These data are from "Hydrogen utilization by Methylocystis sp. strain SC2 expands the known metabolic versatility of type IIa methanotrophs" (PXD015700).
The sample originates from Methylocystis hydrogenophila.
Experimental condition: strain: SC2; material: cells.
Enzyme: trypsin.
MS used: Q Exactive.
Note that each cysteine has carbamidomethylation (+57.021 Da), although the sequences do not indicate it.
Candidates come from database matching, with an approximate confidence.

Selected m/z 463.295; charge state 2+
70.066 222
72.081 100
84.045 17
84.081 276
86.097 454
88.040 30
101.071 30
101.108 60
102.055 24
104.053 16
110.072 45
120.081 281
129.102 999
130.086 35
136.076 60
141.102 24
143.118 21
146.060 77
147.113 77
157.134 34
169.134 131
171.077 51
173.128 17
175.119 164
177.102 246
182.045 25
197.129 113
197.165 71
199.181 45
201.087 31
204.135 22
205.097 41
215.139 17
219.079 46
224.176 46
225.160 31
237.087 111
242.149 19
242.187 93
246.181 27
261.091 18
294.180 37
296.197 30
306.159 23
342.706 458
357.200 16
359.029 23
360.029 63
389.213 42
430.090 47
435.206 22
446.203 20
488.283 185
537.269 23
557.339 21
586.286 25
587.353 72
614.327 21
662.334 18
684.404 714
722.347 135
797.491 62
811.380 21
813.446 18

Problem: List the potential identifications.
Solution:
#1 KLPVVVDR | 0.99

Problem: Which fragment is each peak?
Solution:
684.404: y6
342.706: y6^2
86.097: Imm-L/I
84.081: Imm-K-NH3
70.066: Imm-P
488.283: y4
175.119: y1
169.134: internal PV-CO
197.129: internal PV
72.081: Imm-V
242.187: b2
587.353: y5
797.491: y7
101.108: a1
224.176: b2-H2O
389.213: y3
294.180: y5^2
225.160: b2-NH3
296.197: internal PVV
88.040: Imm-D

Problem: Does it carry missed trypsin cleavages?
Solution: 1, C-terminal to K1.

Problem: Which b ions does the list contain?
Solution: b2.